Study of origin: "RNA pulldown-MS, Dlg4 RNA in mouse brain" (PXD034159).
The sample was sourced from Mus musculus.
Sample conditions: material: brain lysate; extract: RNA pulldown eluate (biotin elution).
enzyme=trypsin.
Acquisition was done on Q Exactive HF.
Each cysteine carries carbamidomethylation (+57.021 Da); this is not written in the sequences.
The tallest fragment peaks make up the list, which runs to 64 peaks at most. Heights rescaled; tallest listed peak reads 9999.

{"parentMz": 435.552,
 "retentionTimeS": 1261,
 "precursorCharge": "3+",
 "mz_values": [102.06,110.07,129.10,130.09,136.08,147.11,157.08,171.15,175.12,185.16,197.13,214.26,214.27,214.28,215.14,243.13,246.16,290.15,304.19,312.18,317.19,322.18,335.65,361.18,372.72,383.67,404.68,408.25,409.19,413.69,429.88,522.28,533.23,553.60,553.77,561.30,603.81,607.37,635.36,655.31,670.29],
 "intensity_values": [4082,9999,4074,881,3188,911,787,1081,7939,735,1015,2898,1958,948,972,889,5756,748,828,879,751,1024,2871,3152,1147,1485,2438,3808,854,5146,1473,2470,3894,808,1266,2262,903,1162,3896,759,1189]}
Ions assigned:
175.12  y1
290.15  y2
533.23  y4
670.29  y5
335.65  y5++
409.19  b3
522.28  b4
635.36  b5
383.67  y6-NH3++
607.37  a5
429.88  precursor-NH3+++
102.06  Imm-E
110.07  Imm-H
Top hit: HRDLLHNEDR 99%
Modified residues: none
Elemental formula: C53H85N21O18
Calculated mass: 1303.6381 Da
Share of listed intensity explained: 45%
Backbone bonds with an ion: 6 of 9
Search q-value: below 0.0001
Precursor neutral mass: 1303.634 Da